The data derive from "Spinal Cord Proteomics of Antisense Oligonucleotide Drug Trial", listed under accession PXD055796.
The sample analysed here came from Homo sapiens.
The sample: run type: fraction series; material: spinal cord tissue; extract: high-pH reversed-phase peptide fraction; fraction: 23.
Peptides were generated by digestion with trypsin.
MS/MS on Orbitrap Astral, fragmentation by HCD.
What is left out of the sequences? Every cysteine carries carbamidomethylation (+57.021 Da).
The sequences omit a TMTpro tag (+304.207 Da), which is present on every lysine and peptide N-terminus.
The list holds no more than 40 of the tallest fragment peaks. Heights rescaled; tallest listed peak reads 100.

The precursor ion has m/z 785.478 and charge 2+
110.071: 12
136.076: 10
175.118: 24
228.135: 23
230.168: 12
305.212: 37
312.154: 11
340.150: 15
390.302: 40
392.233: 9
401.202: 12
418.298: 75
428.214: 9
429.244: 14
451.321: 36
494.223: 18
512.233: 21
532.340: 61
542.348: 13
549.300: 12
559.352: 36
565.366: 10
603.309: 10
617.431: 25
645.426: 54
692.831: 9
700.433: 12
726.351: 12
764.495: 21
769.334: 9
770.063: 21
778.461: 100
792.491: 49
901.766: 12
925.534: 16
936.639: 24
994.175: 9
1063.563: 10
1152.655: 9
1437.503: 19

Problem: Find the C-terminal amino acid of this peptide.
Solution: Lysine [K].

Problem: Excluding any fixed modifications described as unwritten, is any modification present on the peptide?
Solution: No, there is none to report.

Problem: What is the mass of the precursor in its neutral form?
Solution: It comes to 1568.941 Da, via (m/z − 1.00728) × 2.

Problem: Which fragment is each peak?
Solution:
y1 +K: 451.321
y4 +PET: 778.461
y5 +F: 925.534
y7 +NL: 1152.655
b1 +I: 418.298
b2 +N: 532.340
b3 +L: 645.426
b4 +F: 792.491
a1: 390.302
a3: 617.431
a4: 764.495
internal NL: 228.135
intact tag: 305.212

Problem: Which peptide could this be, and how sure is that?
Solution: INLFPETK (0.98)

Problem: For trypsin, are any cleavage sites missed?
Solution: None.

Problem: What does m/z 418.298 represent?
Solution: What appears at m/z 418.298 is b1, namely the first residue (I), charge 1+.

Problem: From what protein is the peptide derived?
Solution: AP-2 complex subunit alpha-1 (AP2A1, O95782), residues 549 to 556.

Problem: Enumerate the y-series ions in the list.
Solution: y1, y4, y5 and y7.